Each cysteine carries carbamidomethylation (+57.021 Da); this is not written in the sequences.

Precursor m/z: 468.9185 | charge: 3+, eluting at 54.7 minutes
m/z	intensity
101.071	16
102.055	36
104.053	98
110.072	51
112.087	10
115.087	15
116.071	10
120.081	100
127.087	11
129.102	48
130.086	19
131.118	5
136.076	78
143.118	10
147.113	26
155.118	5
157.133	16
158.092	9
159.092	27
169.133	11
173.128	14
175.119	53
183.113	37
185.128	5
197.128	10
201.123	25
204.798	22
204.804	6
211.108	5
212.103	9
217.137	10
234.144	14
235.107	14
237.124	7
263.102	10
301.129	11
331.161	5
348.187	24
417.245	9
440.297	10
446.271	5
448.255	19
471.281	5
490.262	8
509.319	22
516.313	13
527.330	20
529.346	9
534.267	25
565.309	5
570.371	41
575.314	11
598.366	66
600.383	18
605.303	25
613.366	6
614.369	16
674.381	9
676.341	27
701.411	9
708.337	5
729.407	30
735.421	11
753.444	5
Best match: RVIASAMAAWNSK - 0.99
PTMs: none
Formula: C61H101N19O17S
Calculated monoisotopic mass: 1403.7344 Da
Mass error: -0.5 ppm
Share of listed intensity explained: 52%
Bonds covered: 9 of 12
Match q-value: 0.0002
Residues the ladder does not order: R1-A4
Fragment matches: 104.053 [Imm-M] | 112.087 [Imm-R-NH3] | 120.081 [b2-NH3^2] | 129.102 [y1-H2O] | 130.086 [y1-NH3] | 147.113 [y1] | 157.133 [internal IA-CO] | 159.092 [Imm-W] | 185.128 [internal IA] | 234.144 [y2] | 301.129 [internal WN] | 331.161 [y3-NH3] | 348.187 [y3] | 440.297 [b4] | 509.319 [b5-H2O] | 527.330 [b5] | 534.267 [y4] | 570.371 [a6] | 598.366 [b6] | 605.303 [y5] | 676.341 [y6] | 701.411 [a7] | 729.407 [b7]

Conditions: Digestion was done with trypsin. MS used: Q Exactive.